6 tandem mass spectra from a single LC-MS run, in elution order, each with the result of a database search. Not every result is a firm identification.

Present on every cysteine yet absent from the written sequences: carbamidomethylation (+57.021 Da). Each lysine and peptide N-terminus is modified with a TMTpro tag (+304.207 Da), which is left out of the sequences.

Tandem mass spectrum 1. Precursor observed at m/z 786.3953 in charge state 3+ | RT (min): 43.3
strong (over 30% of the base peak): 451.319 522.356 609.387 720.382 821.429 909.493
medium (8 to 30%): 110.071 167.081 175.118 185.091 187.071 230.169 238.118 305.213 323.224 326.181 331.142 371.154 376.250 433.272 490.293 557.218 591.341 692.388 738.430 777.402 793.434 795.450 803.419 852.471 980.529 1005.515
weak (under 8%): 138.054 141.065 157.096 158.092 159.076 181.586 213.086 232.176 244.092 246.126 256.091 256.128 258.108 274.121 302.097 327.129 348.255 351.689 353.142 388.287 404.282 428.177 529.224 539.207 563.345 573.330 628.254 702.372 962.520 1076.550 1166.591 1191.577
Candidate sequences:
1. AGGTETPSAN[+0.9840]GEAGGGESAK: 99%
Elemental formula: C84[13C]14H159N23[15N]4O39; Theoretical neutral mass: 2356.1640 Da; Explained intensity: 79%; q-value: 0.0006; Protein match: DnaJ homolog subfamily B member 12 (Dnajb12, Q9QYI4); Order not fixed by the main ion series: P7-S8, G11-E12
Explained peaks: 451.319 [y1 +K] | 522.356 [y2 +A] | 609.387 [y3 +S] | 738.430 [y4 +E] | 795.450 [y5 +G] | 852.471 [y6 +G] | 909.493 [y7 +G] | 980.529 [y8 +A] | 1166.591 [y10 +GE] | 376.250 [b1 +A] | 433.272 [b2 +G] | 490.293 [b3 +G] | 591.341 [b4 +T] | 720.382 [b5 +E] | 821.429 [b6 +T] | 1005.515 [b8 +PS] | 1076.550 [b9 +A] | 1191.577 [b10 +N[+0.9840]] | 962.520 [y8-H2O] | 573.330 [b4-H2O] | 702.372 [b5-H2O] | 803.419 [b6-H2O] | 348.255 [a1] | 563.345 [a4] | 692.388 [a5] | 793.434 [a6] | 141.065 [internal GT-H2O] | 157.096 [internal PS-CO] | 159.076 [internal GT] | 167.081 [internal PS-H2O] | 185.091 [internal PS] | 187.071 [internal AN[+0.9840]] | 238.118 [internal PSA-H2O] | 244.092 [internal AN[+0.9840]G] | 256.128 [internal PSA] | 258.108 [internal GEA] | 302.097 [internal N[+0.9840]GE] | 371.154 [internal PSAN[+0.9840]] | 428.177 [internal PSAN[+0.9840]G] | 557.218 [internal PSAN[+0.9840]GE] | 305.213 [tag ion]

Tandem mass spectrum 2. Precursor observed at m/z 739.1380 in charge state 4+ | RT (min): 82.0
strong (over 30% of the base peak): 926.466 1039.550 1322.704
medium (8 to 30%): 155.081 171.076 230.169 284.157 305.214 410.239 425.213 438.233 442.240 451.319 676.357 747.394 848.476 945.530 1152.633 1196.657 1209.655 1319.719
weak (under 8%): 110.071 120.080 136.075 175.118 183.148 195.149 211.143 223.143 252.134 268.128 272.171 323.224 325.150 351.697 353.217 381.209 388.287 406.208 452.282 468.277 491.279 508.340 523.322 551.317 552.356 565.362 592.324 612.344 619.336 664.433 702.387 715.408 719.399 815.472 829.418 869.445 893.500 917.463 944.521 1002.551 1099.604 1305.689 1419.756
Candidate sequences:
1. GEQGAP[+15.9949]GPSGFQGLPGPPGPPGEGGK: 70%
Explained peaks: 451.319 [y1 +K] | 508.340 [y2 +G] | 565.362 [y3 +G] | 848.476 [y6 +PGE] | 945.530 [y7 +P] | 1002.551 [y8 +G] | 1099.604 [y9 +P] | 1196.657 [y10 +P] | 491.279 [b2 +GE] | 619.336 [b3 +Q] | 676.357 [b4 +G] | 747.394 [b5 +A] | 917.463 [b7 +P[+15.9949]G] | 719.399 [a5] | 120.080 [F immonium] | 305.214 [tag ion]

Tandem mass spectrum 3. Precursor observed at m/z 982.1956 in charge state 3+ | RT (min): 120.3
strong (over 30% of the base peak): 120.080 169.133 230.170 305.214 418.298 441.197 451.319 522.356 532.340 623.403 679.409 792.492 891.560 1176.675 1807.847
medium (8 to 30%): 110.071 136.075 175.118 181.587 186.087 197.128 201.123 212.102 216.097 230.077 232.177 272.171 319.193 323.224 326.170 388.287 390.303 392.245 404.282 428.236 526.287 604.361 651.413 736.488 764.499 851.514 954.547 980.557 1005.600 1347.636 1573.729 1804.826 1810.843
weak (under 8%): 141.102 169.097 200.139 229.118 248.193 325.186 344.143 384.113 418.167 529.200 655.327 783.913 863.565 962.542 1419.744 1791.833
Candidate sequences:
1. INFLVNN[+0.9840]GGGQFMAPVEDITAK: 95%
Elemental formula: C120[13C]14H212N28[15N]4O39S; Theoretical neutral mass: 2943.5661 Da; Explained intensity: 69%; Protein match: Peroxisomal trans-2-enoyl-CoA reductase (Pecr, Q99MZ7); Order not fixed by the main ion series: N7-Q11, F12-A14, P15-V16
Explained peaks: 451.319 [y1 +K] | 522.356 [y2 +A] | 623.403 [y3 +T] | 736.488 [y4 +I] | 851.514 [y5 +D] | 980.557 [y6 +E] | 1176.675 [y8 +PV] | 418.298 [b1 +I] | 532.340 [b2 +N] | 679.409 [b3 +F] | 792.492 [b4 +L] | 891.560 [b5 +V] | 1005.600 [b6 +N] | 1419.744 [b11] | 962.542 [y6-H2O] | 390.303 [a1] | 651.413 [a3] | 764.499 [a4] | 863.565 [a5] | 141.102 [internal AP-CO] | 169.097 [internal AP] | 169.133 [internal PV-CO] | 186.087 [internal GQ] | 197.128 [internal PV] | 201.123 [internal VE-CO] | 229.118 [internal VE] | 230.077 [internal NN[+0.9840]] | 326.170 [internal PVE] | 344.143 [internal VED] | 441.197 [internal PVED] | 655.327 [internal PVEDIT] | 120.080 [F immonium] | 305.214 [tag ion]

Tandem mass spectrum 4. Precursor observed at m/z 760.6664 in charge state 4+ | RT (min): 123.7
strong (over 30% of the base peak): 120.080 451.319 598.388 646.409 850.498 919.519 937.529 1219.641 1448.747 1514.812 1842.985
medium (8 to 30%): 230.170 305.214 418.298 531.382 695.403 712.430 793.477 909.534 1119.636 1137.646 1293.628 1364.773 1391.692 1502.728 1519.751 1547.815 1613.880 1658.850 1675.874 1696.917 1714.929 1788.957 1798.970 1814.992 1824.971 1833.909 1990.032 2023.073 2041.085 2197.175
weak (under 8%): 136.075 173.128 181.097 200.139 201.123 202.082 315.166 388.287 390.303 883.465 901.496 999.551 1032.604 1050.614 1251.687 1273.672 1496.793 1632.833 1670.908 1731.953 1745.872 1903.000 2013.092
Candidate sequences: no reliable match

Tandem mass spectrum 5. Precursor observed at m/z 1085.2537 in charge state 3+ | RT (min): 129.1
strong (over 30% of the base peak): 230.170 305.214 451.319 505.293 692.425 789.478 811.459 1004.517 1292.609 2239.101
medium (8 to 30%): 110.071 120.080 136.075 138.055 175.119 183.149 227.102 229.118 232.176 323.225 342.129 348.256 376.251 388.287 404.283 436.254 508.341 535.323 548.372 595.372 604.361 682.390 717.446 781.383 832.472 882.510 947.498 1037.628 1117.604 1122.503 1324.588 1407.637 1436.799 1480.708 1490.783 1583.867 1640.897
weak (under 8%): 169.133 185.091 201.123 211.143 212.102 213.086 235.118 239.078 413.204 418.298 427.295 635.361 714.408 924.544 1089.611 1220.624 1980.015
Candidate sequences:
1. AEVLDDGLPEDVLFGNLDLLPPSGK + a sodium ion in place of a proton (+21.982 Da) (site open): 90%
Protein match: Cell cycle and apoptosis regulator protein 2 (Ccar2, Q8VDP4)
Explained peaks: 451.319 [y1 +K] | 508.341 [y2 +G] | 595.372 [y3 +S] | 692.425 [y4 +P] | 789.478 [y5 +P] | 1436.799 [y11] | 1583.867 [y12 +F] | 376.251 [b1 +A] | 505.293 [b2 +E] | 604.361 [b3 +V] | 717.446 [b4 +L] | 832.472 [b5 +D] | 947.498 [b6 +D] | 1004.517 [b7 +G] | 1117.604 [b8 +L] | 2239.101 [b18] | 348.256 [a1] | 1089.611 [a8] | 183.149 [internal LP-CO] | 185.091 [internal PS] | 201.123 [internal EV-CO] | 211.143 [internal LP] | 227.102 [internal PE] | 229.118 [internal EV] | 342.129 [internal PED] | 120.080 [F immonium] | 305.214 [tag ion]

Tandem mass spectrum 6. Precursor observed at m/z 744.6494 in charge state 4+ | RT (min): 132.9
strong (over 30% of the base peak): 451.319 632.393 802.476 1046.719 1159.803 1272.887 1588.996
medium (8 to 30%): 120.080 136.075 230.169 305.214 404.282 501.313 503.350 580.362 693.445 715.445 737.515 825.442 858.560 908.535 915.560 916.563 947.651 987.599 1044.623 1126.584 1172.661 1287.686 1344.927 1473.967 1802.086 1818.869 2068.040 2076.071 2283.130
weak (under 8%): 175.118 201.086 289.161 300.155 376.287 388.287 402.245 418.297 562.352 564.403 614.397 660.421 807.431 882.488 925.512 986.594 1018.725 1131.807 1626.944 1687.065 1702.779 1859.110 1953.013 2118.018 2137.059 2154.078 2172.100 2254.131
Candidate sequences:
1. VVELLADIVQNSSLEDSQIEK + a calcium ion in place of two protons (+37.947 Da) (site open): 90%
Protein match: Cytochrome b-c1 complex subunit 1, mitochondrial (Uqcrc1, Q9CZ13)
Explained peaks: 451.319 [y1 +K] | 580.362 [y2 +E] | 693.445 [y3 +I] | 908.535 [y5 +SQ] | 1818.869 [y13] | 2118.018 [y16 +ADI] | 404.282 [b1 +V] | 503.350 [b2 +V] | 632.393 [b3 +E] | 858.560 [b5 +LL] | 1044.623 [b7 +AD] | 1953.013 [b15] | 2068.040 [b16 +D] | 2283.130 [b18 +SQ] | 562.352 [y2-H2O] | 1702.779 [y12-NH3] | 2137.059 [b17-H2O] | 376.287 [a1] | 300.155 [internal LAD] | 305.214 [tag ion]

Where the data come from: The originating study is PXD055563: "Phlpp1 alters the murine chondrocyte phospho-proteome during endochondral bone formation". The sample is from Mus musculus. Proteins were digested with trypsin. The peptides were measured on Orbitrap Fusion Lumos.